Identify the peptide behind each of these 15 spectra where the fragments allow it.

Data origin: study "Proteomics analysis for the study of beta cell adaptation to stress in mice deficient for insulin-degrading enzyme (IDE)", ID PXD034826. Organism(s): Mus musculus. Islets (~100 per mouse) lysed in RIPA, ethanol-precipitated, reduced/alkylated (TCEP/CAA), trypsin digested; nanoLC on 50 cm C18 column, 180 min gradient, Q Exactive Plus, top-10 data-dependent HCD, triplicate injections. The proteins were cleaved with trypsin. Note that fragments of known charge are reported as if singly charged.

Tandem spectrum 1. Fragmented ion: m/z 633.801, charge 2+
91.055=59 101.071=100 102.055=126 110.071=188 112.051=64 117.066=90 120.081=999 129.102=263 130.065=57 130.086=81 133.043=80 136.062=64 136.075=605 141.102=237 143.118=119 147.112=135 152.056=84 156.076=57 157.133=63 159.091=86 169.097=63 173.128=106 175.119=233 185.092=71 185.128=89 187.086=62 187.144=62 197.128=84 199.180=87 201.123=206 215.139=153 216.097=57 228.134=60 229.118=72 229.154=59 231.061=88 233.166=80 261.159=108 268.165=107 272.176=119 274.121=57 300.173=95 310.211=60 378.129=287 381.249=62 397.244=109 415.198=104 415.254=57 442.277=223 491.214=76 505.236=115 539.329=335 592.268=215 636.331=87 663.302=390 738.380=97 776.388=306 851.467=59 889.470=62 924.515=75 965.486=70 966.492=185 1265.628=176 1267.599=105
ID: DDFLLASGSADR - confident
Peak labels: 120.081: immonium F, 663.302: y7, 776.388: y8, 378.129: b3, 175.119: y1, 592.268: y6, 505.236: y5, 231.061: b2, 491.214: b4, 889.470: y9, 216.097: internal ASG

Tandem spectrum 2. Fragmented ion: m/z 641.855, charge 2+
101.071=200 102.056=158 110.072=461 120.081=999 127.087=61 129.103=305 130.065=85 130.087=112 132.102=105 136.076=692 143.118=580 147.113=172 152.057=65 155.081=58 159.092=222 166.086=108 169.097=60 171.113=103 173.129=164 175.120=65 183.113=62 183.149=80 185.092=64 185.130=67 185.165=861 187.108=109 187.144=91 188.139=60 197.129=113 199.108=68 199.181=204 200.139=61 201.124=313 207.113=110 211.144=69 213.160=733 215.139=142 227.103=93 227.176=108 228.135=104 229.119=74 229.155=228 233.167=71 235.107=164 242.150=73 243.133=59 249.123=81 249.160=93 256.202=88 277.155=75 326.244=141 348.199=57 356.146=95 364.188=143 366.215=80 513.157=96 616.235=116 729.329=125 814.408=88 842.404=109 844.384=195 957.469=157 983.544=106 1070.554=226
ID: IVLLDESFHPL - confident
Peak labels: 120.081: immonium F, 185.165: a2, 213.160: b2, 110.072: immonium H, 229.155: y2, 1070.554: y9, 844.384: y7, 102.056: immonium E, 957.469: y8, 326.244: b3, 132.102: y1, 366.215: y3, 211.144: y2-H2O

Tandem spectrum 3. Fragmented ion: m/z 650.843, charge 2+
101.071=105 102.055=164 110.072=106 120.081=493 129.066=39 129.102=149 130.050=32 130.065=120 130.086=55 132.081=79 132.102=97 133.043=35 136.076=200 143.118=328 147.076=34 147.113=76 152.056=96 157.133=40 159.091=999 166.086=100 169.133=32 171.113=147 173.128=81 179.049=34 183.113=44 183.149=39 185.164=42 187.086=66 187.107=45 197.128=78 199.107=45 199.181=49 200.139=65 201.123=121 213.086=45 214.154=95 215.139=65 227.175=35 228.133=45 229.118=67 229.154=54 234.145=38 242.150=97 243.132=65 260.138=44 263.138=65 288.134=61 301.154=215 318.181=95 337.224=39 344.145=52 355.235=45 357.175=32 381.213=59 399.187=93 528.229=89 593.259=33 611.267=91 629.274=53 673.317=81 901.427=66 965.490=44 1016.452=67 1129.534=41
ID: QIIPTAEETWL - unlikely / QILPTAEETWL - unlikely
The sequence fits with Ile and with Leu.
Peak labels for the first candidate: 159.091: immonium W, 102.055: immonium E, 101.071: a1, 132.102: y1, 242.150: b2, 214.154: a2, 318.181: y2, 399.187: internal PTAE, 528.229: internal PTAEE, 629.274: internal PTAEET, 355.235: b3, 965.490: b9-H2O, 337.224: b3-H2O

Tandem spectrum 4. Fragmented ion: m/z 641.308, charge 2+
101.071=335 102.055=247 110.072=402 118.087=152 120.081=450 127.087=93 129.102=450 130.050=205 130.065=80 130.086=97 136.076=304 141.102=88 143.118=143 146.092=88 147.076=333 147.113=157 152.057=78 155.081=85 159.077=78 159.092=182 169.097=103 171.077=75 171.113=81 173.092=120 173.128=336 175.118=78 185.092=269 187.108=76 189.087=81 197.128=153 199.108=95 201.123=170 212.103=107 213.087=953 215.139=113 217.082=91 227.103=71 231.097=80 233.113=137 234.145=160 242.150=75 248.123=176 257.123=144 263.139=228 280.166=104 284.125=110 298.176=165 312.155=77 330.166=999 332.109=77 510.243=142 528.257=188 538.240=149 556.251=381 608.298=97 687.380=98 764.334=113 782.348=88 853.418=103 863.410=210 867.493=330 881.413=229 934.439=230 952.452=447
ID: EAAFHPEVAPDV - confident
Peak labels: 330.166: y3, 120.081: immonium F, 952.452: b9, 110.072: immonium H, 556.251: b5, 102.055: a1, 934.439: b9-H2O, 881.413: b8, 528.257: a5, 118.087: y1, 538.240: b5-H2O, 233.113: y2, 173.092: a2, 764.334: b7-H2O, 284.125: internal APD, 853.418: a8, 782.348: b7, 312.155: y3-H2O

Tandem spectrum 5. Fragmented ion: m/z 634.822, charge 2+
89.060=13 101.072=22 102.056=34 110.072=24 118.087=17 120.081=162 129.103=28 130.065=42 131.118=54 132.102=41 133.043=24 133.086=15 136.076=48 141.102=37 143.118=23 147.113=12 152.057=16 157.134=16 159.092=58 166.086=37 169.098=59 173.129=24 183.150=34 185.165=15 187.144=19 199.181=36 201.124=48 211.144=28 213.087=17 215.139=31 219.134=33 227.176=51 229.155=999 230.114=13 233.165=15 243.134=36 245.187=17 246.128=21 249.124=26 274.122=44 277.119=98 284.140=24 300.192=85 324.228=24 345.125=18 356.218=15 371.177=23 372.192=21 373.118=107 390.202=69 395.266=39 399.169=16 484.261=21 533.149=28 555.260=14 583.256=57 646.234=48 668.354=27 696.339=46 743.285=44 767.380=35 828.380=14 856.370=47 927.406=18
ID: LC(+57.02)PDC(+57.02)PLLAPL - confident
Peak labels: 229.155: y2, 373.118: internal C(+57.02)PD, 300.192: y3, 169.098: internal AP, 583.256: internal PDC(+57.02)PL, 227.176: internal LL, 646.234: b5, 856.370: b7, 696.339: internal PDC(+57.02)PLL, 743.285: b6, 274.122: b2, 132.102: y1, 395.266: y4-H2O, 141.102: internal AP-CO, 199.181: internal LL-CO, 211.144: y2-H2O, 533.149: internal C(+57.02)PDC(+57.02), 324.228: internal PLL, 133.043: immonium C(cam), 371.177: b3, 484.261: internal C(+57.02)PLL, 246.128: a2, 213.087: internal PD, 828.380: a7

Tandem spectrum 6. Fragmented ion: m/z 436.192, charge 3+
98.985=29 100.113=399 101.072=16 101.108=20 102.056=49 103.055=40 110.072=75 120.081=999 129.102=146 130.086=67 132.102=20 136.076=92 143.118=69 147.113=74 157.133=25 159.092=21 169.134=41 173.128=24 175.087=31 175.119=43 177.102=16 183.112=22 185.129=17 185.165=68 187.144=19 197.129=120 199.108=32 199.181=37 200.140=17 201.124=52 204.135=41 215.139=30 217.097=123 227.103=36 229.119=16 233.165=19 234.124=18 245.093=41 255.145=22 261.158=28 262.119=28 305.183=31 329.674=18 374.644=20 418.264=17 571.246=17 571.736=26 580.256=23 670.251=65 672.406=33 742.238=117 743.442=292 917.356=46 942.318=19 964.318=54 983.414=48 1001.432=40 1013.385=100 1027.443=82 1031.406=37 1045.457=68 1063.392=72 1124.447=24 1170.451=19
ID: FNPETDFLTGK and a calcium ion in place of two protons (+37.947 Da), position not fixed by the fragments - probable
Peak labels: 120.081: immonium F, 129.102: y1-H2O, 742.238: b6, 1027.443: y9-H2O, 147.113: y1, 1045.457: y9, 130.086: y1-NH3, 201.124: y4-NH3²⁺, 102.056: immonium E, 204.135: y2, 245.093: b2-NH3, 305.183: y3, 262.119: b2, 571.736: y10-NH3²⁺, 580.256: y10²⁺, 101.108: immonium K, 234.124: a2, 571.246: b5-H2O, 418.264: y4

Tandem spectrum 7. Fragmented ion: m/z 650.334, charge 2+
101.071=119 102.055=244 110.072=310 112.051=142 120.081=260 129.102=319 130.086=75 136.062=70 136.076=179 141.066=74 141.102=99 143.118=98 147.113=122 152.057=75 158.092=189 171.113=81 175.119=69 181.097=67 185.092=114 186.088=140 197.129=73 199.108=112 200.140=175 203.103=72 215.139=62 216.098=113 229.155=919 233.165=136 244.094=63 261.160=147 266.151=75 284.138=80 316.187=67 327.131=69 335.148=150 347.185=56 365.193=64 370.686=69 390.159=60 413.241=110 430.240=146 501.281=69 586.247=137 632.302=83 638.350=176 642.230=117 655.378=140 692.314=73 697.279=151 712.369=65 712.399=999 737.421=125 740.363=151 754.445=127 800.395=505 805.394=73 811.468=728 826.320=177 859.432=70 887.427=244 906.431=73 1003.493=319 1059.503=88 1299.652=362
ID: NLHTHHFPSPL - confident
Peak labels: 229.155: y2, 1299.652: precursor, 110.072: immonium H, 120.081: immonium F, 887.427: b7, 200.140: a2, 740.363: b6, 413.241: y4, 859.432: a7, 370.686: b6²⁺, 316.187: y3, 712.369: a6, 365.193: b3, 347.185: b3-H2O

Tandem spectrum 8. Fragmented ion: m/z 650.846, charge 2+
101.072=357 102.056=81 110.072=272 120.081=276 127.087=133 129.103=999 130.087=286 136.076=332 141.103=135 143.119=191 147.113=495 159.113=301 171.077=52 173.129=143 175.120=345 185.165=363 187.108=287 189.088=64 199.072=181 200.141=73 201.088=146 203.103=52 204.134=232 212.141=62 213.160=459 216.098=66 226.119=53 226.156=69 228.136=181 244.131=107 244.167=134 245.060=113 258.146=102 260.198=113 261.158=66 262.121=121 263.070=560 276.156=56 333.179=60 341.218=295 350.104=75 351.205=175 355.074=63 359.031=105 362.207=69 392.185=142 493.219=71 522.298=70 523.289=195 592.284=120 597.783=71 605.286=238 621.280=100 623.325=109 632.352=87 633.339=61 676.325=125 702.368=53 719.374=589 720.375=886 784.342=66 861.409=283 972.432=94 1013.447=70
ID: VLVQNAAGSQE(+57.02)K - unlikely
Peak labels: 129.103: y1-H2O, 147.113: y1, 213.160: b2, 185.165: a2, 101.072: immonium Q, 130.087: y1-NH3, 861.409: y8, 605.286: y5, 676.325: y6, 972.432: y9-NH3, 333.179: y2

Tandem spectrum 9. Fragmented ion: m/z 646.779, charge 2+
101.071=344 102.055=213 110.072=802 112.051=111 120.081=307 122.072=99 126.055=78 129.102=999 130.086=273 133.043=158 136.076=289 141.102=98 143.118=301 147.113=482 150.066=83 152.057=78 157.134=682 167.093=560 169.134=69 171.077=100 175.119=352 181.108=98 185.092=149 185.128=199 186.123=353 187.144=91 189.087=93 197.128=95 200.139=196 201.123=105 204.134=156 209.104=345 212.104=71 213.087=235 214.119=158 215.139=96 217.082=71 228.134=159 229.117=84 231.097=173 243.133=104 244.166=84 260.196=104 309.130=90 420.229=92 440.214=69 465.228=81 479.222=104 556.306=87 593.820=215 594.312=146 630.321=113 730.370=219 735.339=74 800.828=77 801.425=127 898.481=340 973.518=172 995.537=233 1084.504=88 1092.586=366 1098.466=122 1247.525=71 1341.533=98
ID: (+57.02)-HNC(+57.02)FQEC(+57.02)LK - likely / H(+57.02)NC(+57.02)FQEC(+57.02)LK - unlikely
Same sequence; the site is what is uncertain.
Peak labels for the first candidate: 129.102: y1-H2O, 110.072: immonium H, 167.093: a1, 147.113: y1, 101.071: immonium Q, 120.081: immonium F, 130.086: y1-NH3, 102.055: immonium E, 133.043: immonium C(cam), 1098.466: y8, 260.196: y2, 420.229: y3, 309.130: b2

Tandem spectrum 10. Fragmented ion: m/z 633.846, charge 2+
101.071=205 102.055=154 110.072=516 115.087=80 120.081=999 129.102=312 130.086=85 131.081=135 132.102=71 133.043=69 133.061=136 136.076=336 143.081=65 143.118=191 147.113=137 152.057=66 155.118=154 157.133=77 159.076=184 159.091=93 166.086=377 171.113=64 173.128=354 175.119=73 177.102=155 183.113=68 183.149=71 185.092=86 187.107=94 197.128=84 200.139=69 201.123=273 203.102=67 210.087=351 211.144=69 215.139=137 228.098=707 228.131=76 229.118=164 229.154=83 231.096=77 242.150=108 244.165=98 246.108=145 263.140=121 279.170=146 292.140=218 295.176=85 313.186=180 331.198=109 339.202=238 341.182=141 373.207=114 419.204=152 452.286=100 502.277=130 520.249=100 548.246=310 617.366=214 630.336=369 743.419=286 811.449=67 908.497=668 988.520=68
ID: ASSIPGHPLQLF - confident
Peak labels: 120.081: immonium F, 228.098: b3-H2O, 908.497: y8, 110.072: immonium H, 166.086: y1, 630.336: internal PGHPLQ, 339.202: internal PLQ, 292.140: internal PGH, 617.366: y5, 101.071: immonium Q, 159.076: b2, 279.170: y2, 246.108: b3, 341.182: b4-H2O, 131.081: a2, 502.277: internal PGHPL, 452.286: internal PLQL, 988.520: b10, 811.449: y7

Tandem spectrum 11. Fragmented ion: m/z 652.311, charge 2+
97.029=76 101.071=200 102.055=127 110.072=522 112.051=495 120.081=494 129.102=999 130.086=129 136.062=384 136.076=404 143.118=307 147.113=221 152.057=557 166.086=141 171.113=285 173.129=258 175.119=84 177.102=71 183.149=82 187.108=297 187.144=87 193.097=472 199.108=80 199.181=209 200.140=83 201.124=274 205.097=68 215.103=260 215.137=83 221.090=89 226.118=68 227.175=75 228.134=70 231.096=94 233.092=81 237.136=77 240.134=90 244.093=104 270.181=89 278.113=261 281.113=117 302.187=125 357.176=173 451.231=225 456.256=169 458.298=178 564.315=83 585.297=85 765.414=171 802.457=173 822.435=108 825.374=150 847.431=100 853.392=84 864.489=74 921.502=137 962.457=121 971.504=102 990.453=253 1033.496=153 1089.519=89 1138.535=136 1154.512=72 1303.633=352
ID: DVVHIDSEKDF - likely
Peak labels: 110.072: immonium H, 120.081: immonium F, 187.108: a2, 215.103: b2, 990.453: y8, 451.231: b4, 166.086: y1, 1138.535: b10, 102.055: immonium E, 281.113: y2, 1089.519: y9, 853.392: y7, 564.315: b5

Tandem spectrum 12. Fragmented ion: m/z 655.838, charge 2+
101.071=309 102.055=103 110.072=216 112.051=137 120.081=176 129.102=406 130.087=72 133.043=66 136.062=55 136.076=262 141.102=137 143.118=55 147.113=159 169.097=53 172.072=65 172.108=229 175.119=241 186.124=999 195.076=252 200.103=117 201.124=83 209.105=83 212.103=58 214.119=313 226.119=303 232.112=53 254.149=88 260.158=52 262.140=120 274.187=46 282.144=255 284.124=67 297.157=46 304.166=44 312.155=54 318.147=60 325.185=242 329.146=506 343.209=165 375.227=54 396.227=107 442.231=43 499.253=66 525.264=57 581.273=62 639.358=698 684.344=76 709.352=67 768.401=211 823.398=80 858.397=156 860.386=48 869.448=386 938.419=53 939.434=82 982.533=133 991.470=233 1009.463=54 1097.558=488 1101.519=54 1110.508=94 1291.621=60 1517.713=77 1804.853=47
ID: (+57.02)-GVDLTEPAQPAR - likely
Peak labels: 186.124: a2, 639.358: y6, 329.146: b3, 1097.558: y10, 869.448: y8, 214.119: b2, 101.071: immonium Q, 226.119: internal QP, 175.119: y1, 172.108: internal AQ-CO, 768.401: y7, 343.209: y3, 141.102: internal PA-CO, 982.533: y9, 200.103: internal AQ, 102.055: immonium E, 525.264: b5-H2O, 169.097: internal PA, 297.157: internal PAQ, 442.231: b4

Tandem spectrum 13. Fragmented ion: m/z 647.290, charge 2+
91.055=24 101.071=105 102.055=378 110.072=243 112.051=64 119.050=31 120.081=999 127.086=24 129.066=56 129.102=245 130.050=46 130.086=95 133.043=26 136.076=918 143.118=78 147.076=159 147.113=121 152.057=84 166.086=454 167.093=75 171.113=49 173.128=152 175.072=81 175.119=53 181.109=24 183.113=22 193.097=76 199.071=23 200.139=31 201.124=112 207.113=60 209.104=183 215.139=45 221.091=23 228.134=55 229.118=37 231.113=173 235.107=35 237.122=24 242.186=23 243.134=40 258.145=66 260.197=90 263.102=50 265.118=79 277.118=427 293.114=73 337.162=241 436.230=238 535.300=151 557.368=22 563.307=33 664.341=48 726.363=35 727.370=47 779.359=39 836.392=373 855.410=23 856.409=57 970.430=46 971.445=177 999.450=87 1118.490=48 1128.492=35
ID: AHQVVEDGYEF - confident
Peak labels: 120.081: immonium F, 136.076: immonium Y, 166.086: y1, 277.118: y2-H2O, 102.055: immonium E, 836.392: b8, 110.072: immonium H, 337.162: b3, 436.230: b4, 209.104: b2, 535.300: b5, 201.124: internal VE-CO, 101.071: immonium Q, 999.450: b9, 265.118: internal YE-CO, 193.097: internal GY-CO, 293.114: internal YE, 228.134: internal QV, 664.341: b6, 779.359: b7, 229.118: internal VE, 1128.492: b10, 200.139: internal QV-CO, 181.109: a2, 221.091: internal GY

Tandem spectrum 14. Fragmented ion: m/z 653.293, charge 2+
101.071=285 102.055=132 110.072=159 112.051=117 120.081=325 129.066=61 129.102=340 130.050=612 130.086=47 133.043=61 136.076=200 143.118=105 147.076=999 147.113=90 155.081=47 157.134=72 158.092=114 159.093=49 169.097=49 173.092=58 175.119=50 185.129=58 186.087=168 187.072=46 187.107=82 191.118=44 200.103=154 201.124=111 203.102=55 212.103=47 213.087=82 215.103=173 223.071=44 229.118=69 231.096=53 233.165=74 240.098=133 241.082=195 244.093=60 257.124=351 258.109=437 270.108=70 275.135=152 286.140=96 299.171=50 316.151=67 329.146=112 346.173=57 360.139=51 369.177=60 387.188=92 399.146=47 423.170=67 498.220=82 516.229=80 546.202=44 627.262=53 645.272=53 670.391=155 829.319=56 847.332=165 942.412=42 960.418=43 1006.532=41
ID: VDATEESDLAQQ - confident
Peak labels: 147.076: y1, 130.050: y1-NH3, 258.109: y2-NH3, 257.124: y2-H2O, 101.071: immonium Q, 215.103: b2, 847.332: b8, 200.103: internal AQ, 275.135: y2, 102.055: immonium E, 329.146: y3-NH3, 201.124: internal DL-CO, 286.140: b3, 387.188: b4, 213.087: internal TE-H2O, 498.220: b5-H2O, 187.107: a2, 516.229: b5, 157.134: internal LA-CO, 229.118: internal DL, 316.151: internal SDL, 129.066: y1-H2O, 369.177: b4-H2O, 173.092: internal AT, 185.129: internal LA, 346.173: y3, 829.319: b8-H2O, 203.102: internal TE-CO, 627.262: b6-H2O, 645.272: b6, 231.096: internal TE, 360.139: internal TEE, 155.081: internal AT-H2O, 187.072: internal DA, 960.418: b9, 942.412: b9-H2O

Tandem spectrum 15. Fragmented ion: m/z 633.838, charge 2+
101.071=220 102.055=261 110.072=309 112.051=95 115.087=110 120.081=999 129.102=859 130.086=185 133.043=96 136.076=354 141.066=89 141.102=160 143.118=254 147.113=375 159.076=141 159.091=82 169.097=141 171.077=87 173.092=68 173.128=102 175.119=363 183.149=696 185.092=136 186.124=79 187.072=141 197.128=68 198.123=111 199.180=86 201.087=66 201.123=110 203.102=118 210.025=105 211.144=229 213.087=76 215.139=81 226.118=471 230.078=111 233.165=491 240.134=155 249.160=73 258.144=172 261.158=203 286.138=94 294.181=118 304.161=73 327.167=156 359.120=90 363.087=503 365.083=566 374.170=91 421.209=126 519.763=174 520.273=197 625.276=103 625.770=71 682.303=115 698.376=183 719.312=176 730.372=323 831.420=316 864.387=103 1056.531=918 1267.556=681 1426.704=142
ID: PIPQTPESVGNK - likely
Peak labels: 1056.531: y10, 129.102: y1-H2O, 183.149: a2, 147.113: y1, 730.372: y7, 831.420: y8, 102.055: immonium E, 211.144: b2, 101.071: immonium Q, 261.158: y2, 520.273: b5-NH3, 130.086: y1-NH3, 519.763: y10-H2O²⁺, 327.167: internal PQT